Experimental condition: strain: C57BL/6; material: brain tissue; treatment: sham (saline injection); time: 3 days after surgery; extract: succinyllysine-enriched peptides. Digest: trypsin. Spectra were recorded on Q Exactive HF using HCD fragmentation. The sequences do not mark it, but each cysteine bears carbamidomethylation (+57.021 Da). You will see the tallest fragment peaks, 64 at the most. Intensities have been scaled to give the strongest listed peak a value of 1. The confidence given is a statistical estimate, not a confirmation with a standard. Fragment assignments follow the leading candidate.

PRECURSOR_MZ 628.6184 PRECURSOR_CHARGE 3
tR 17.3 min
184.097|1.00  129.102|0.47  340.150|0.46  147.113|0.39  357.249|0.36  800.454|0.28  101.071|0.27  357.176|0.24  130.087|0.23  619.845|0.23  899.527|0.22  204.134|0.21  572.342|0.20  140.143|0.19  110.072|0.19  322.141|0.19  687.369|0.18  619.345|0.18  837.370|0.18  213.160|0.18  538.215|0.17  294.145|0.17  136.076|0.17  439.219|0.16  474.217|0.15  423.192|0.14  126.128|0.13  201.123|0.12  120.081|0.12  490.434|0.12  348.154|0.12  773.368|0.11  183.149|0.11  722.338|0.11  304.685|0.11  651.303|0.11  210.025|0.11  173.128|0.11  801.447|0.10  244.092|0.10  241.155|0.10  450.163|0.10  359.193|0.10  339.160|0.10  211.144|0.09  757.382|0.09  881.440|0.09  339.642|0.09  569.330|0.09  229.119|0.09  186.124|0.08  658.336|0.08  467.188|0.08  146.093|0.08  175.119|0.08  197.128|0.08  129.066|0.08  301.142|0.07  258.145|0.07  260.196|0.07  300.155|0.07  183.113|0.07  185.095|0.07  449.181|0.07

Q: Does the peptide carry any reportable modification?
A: The answer is yes: oxidation on M4, succinylation on K5 and oxidation on M13.

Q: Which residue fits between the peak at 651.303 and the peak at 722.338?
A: Measured gap 71.035 versus residue mass 71.037: a match to alanine (A).

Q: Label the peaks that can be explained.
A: 147.113 is y1, 423.192 is y3, 538.215 is y4, 651.303 is y5, 722.338 is y6, 837.370 is y7, 450.163 is b4, 339.642 is b5++, 129.102 is y1-H2O, 130.087 is y1-NH3, 258.145 is y2-H2O, 359.193 is y3-CH4SO, 658.336 is y6-CH4SO, 773.368 is y7-CH4SO, 474.217 is y8-H2O++, 101.071 is a1

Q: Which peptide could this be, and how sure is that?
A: QSSM[Oxidation]K[Succinyl]QIQDAIDM[Oxidation]EK (0.99)

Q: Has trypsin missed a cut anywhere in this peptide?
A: None were missed.